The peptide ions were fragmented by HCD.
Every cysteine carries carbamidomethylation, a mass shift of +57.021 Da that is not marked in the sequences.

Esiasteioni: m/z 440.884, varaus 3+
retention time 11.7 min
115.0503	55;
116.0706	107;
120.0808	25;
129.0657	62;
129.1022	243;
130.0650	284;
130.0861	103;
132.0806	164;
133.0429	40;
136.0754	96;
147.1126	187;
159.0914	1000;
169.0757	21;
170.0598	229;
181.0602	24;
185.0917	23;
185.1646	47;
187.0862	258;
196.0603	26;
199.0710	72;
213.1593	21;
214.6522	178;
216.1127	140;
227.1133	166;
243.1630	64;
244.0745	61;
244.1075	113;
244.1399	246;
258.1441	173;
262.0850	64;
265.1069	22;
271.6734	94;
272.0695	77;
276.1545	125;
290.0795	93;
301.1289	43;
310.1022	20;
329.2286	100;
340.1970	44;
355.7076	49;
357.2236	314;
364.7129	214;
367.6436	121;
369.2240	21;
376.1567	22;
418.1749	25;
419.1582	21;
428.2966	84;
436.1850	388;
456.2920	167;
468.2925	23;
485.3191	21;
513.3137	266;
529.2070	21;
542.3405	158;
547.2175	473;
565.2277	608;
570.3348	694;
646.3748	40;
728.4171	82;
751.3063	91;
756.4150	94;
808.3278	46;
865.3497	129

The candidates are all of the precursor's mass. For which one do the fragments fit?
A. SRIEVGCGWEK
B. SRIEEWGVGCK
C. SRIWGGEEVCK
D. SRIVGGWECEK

The answer is SRIVGGWECEK, option D. Series b and y, matched ions: 4 for A, 3 for B, 3 for C and 14 for D.

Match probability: 99%
What each peak is:
- 115.0503: internal GG
- 129.1022: y1-H2O
- 130.0861: y1-NH3
- 133.0429: Imm-C(cam)
- 147.1126: y1
- 159.0914: Imm-W
- 185.1646: internal IV-CO
- 213.1593: internal IV
- 216.1127: internal GW-CO
- 227.1133: b2-NH3
- 244.1075: internal GW
- 244.1399: b2
- 258.1441: y2-H2O
- 262.0850: internal EC-CO
- 272.0695: internal EC-H2O
- 276.1545: y2
- 290.0795: internal EC
- 301.1289: internal GGW
- 329.2286: a3
- 340.1970: b3-NH3
- 357.2236: b3
- 367.6436: y5-NH3++
- 376.1567: y5++
- 418.1749: y3-H2O
- 419.1582: y3-NH3
- 428.2966: a4
- 436.1850: y3
- 456.2920: b4
- 485.3191: a5
- 513.3137: b5
- 542.3405: a6
- 547.2175: y4-H2O
- 565.2277: y4
- 570.3348: b6
- 728.4171: a7
- 751.3063: y5
- 756.4150: b7
- 808.3278: y6
- 865.3497: y7